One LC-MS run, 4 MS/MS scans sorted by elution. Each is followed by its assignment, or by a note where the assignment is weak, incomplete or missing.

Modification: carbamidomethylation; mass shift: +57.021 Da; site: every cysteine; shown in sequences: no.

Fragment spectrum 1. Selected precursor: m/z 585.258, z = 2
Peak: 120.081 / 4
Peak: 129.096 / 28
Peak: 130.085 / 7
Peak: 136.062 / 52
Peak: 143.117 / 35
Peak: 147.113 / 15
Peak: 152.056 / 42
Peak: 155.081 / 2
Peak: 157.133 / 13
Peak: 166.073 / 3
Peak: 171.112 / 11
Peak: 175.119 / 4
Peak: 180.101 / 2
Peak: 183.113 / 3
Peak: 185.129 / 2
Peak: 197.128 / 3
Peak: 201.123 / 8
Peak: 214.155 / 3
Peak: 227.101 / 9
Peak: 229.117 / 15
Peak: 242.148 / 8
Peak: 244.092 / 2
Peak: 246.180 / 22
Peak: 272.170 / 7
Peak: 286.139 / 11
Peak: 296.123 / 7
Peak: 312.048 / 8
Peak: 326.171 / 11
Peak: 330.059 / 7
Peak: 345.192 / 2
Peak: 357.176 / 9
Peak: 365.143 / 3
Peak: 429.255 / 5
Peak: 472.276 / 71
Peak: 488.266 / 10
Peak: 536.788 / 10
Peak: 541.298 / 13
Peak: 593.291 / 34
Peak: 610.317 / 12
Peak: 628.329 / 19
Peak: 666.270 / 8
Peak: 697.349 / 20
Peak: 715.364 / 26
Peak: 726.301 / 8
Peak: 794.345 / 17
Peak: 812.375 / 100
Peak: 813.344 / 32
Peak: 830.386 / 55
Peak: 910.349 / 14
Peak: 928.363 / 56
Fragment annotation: 147.11 y1; 246.18 y2; 472.28 y4; 726.30 y6; 813.34 y7; 928.36 y8; 242.15 b3; 357.18 b4; 130.09 y1-NH3; 541.30 y5-H3PO4; 628.33 y6-H3PO4; 715.36 y7-H3PO4; 830.39 y8-H3PO4; 910.35 y8-H2O; 214.16 a3; 143.12 int GI-CO; 171.11 int GI; 201.12 int ID-CO; 227.10 int PE; 229.12 int ID; 286.14 int GID; 326.17 int PEV
First choice: AGIDSSS[Phospho]PEVK, fairly confident
Modifications: phosphorylation on S7
Bond coverage: 6 of 10
Source protein: Poly(rC)-binding protein 1 (PCBP1, Q15365)
Position in protein: 258-268
Specificity: one end was not made by the enzyme
Residues the ladder does not order: A1-I3, S6-S7, P8-E9

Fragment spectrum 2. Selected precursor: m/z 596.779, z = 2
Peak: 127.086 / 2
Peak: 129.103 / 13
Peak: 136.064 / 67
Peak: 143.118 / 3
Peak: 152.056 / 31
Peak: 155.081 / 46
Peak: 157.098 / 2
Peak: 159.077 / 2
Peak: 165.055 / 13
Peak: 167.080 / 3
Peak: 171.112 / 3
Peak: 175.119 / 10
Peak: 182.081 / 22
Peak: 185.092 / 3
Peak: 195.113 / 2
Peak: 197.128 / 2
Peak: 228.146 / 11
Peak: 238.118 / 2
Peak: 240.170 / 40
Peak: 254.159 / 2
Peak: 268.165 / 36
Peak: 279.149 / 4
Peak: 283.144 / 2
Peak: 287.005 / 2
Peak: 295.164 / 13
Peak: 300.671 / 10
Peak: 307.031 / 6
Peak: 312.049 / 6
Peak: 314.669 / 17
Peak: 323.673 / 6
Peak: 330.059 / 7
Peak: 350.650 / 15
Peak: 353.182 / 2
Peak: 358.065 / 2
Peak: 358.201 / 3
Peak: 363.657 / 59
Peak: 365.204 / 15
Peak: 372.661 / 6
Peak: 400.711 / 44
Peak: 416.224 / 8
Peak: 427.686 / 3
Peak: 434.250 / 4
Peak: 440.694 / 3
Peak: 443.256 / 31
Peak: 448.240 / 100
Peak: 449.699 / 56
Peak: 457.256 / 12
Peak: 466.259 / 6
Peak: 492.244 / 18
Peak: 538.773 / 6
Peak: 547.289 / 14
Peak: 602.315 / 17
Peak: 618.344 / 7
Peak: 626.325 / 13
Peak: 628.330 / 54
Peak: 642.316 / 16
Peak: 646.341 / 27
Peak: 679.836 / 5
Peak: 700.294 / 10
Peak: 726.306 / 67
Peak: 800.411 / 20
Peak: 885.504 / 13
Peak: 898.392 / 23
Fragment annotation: 182.08 y1; 295.16 y2; 228.15 b2; 365.20 b3; 372.66 b6++; 898.39 b8; 449.70 b8++; 448.24 b4-H3PO4; 646.34 b6-H3PO4; 726.31 b6-H2O; 323.67 b6-H3PO4++; 363.66 b6-H2O++; 800.41 b8-H3PO4; 400.71 b8-H3PO4++; 440.69 b8-H2O++; 457.26 b9-H3PO4++; 127.09 int PG-CO; 143.12 int GI-CO; 155.08 int PG; 171.11 int GI; 268.17 int PGI; 353.18 int PTPG
First choice: RAHT[Phospho]PTPGIY, leaning or RAHTPT[Phospho]PGIY, doubtful
Too few site-determining ions to place the modification firmly.
Source protein: Transformer-2 protein homolog alpha (TRA2A, Q13595)
Position in protein: 199-208

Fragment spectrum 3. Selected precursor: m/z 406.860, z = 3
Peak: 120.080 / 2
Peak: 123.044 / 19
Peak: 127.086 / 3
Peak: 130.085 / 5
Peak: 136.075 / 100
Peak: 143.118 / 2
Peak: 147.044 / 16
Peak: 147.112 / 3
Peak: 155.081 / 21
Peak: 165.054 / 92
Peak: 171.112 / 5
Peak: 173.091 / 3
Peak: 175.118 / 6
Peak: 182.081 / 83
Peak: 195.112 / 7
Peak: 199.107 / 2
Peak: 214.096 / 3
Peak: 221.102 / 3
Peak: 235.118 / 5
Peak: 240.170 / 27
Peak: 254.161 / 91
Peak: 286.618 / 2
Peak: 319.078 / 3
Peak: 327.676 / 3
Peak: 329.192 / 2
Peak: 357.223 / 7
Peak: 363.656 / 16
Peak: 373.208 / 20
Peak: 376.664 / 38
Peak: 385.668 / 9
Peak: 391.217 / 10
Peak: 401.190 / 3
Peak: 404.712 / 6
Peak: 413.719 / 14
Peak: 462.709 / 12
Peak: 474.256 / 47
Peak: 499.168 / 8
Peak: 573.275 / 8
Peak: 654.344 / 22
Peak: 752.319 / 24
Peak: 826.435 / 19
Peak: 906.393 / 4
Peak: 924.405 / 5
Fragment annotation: 182.08 y1; 254.16 b2; 391.22 b3; 286.62 b4++; 385.67 b6++; 924.41 b8; 462.71 b8++; 373.21 b3-H2O; 474.26 b4-H3PO4; 752.32 b6-H2O; 376.66 b6-H2O++; 826.44 b8-H3PO4; 906.39 b8-H2O; 413.72 b8-H3PO4++; 401.19 precursor-NH3+++; 127.09 int PG-CO; 143.12 int GI-CO; 155.08 int PG; 171.11 int GI; 199.11 int PT; 235.12 int PH; 319.08 int HT[Phospho]; 136.08 imm. Y
First choice: RPHT[Phospho]PTPGIY, fairly confident
Modifications: phosphorylation on T4
Bond coverage: 6 of 9
Source protein: Transformer-2 protein homolog beta (TRA2B, P62995)
Position in protein: 198-207
Specificity: one end was not made by the enzyme
Residues the ladder does not order: R1-P2, P5-T6, P7-G8

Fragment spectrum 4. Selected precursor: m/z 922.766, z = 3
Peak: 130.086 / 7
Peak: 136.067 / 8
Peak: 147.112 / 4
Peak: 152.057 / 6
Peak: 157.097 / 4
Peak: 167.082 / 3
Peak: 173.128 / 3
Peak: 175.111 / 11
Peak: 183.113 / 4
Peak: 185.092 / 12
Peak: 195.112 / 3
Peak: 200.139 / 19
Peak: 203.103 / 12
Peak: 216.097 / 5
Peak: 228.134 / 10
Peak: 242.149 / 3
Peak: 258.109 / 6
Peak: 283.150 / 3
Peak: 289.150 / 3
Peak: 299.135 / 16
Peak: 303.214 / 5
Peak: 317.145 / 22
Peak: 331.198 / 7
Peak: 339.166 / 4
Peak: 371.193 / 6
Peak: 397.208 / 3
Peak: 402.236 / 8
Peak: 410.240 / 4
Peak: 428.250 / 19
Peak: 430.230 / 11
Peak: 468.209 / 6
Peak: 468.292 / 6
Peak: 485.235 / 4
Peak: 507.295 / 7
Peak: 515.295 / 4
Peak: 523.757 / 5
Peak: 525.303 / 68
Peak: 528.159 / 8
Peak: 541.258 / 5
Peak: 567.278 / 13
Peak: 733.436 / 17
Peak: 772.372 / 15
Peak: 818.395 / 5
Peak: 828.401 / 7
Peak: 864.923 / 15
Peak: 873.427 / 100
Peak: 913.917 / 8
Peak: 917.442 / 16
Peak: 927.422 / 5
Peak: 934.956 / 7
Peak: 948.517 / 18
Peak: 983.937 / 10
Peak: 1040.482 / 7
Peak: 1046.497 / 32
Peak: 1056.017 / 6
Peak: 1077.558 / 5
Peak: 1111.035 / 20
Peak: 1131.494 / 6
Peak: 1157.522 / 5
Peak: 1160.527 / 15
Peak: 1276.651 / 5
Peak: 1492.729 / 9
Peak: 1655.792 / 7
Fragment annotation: 147.11 y1; 917.44 y7; 1046.50 y8; 523.76 y8++; 567.28 y9++; 1040.48 y17++; 228.13 b2; 130.09 y1-NH3; 410.24 y7-H3PO4++; 948.52 y8-H3PO4; 200.14 a2
First choice: NLDTKN[Deamidated]YDSKIPENSEFPFVS[Phospho]LK, doubtful

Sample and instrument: The biological source of the sample is Homo sapiens. Conditions of this sample: material: cancer cell line. Digested with trypsin. Instrument for these spectra: Q Exactive Plus.